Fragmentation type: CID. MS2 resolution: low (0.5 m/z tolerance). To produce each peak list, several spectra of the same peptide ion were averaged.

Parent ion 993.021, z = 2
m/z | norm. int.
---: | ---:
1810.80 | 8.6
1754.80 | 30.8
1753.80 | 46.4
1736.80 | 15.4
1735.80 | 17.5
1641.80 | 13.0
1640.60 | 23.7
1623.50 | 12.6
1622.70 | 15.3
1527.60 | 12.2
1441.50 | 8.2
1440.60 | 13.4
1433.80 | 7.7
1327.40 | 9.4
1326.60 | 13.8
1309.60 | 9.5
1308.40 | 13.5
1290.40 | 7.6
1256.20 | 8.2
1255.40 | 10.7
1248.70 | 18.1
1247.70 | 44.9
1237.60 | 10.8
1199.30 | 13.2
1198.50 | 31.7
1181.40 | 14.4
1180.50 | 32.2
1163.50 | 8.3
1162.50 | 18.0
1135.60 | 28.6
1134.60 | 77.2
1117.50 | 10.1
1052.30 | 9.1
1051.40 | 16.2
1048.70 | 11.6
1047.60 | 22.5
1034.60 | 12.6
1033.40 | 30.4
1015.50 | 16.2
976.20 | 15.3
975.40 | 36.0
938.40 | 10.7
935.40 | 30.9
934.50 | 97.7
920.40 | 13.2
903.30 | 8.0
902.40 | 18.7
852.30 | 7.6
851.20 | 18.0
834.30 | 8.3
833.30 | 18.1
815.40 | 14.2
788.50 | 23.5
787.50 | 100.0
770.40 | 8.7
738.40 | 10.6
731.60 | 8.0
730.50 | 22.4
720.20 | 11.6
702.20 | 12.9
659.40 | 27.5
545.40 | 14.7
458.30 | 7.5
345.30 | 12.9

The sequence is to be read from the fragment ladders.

Precursor at m/z 993.021 and 2+, hence neutral mass 1984.027 Da.

Series: y; read from: C-terminus; start: water plus a proton (19.018):
y 345.30: +326.28 = a gap consistent with Y + Y
y 458.30: +113.00 = L/I
y 545.40: +87.10 = S
y 659.40: +114.00 = N
y 730.50: +71.10 = A
y 787.50: +57.00 = G
y 934.50: +147.00 = F
y 1047.60: +113.10 = L/I
y 1134.60: +87.00 = S
y 1247.70: +113.10 = L/I
y 1433.80: +186.10 = a gap that fits W, or A + D, or E + G, or S + V (order open)
Interval from the last y ion to the full peptide (MH+): 551.23 = a stretch that the mass alone does not identify

b series | from N-terminus | start H+ (1.007):
b 738.40: +737.39 = a stretch that the mass alone does not identify
b 851.20: +112.80 = L/I
b 938.40: +87.20 = S
b 1051.40: +113.00 = L/I
b 1198.50: +147.10 = F
b 1255.40: +56.90 = G
b 1326.60: +71.20 = A
b 1440.60: +114.00 = N
b 1527.60: +87.00 = S
b 1640.60: +113.00 = L/I
b 1753.80: +113.20 = L/I
b 1810.80: +57.00 = G
What remains between the final b ion and the whole peptide (MH+, less water)? 156.22 = R

Partial sequence: [551.23 Da][186.10 Da]LSLFGANSLLGR. Each L may be isoleucine.

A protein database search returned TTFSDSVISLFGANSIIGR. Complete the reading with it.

- TTFSD: calculated 551.223, observed 551.23
- SV: calculated 186.100, observed 186.10
Calculated mass 1984.027 Da; observed 1984.027 Da.

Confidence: 99%
What each peak is: 345.30: y3 | 458.30: y4 | 545.40: y5 | 659.40: y6 | 720.20: b7-H2O | 730.50: y7 | 731.60: y7 isotope | 738.40: b7 | 770.40: y8-NH3 | 787.50: y8 | 788.50: y8 isotope | 833.30: b8-H2O | 834.30: b8-H2O isotope | 851.20: b8 | 852.30: b8 isotope | 920.40: b9-H2O | 934.50: y9 | 935.40: y9 isotope | 938.40: b9 | 1033.40: b10-H2O | 1034.60: b10-H2O isotope | 1047.60: y10 | 1048.70: y10 isotope | 1051.40: b10 | 1052.30: b10 isotope | 1117.50: y11-NH3 | 1134.60: y11 | 1135.60: y11 isotope | 1180.50: b11-H2O | 1181.40: b11-H2O isotope | 1198.50: b11 | 1199.30: b11 isotope | 1237.60: b12-H2O | 1247.70: y12 | 1248.70: y12 isotope | 1255.40: b12 | 1326.60: b13 | 1327.40: b13 isotope | 1433.80: y14 | 1440.60: b14 | 1441.50: b14 isotope | 1527.60: b15 | 1622.70: b16-H2O | 1623.50: b16-H2O isotope | 1640.60: b16 | 1735.80: b17-H2O | 1736.80: b17-H2O isotope | 1753.80: b17 | 1754.80: b17 isotope | 1810.80: b18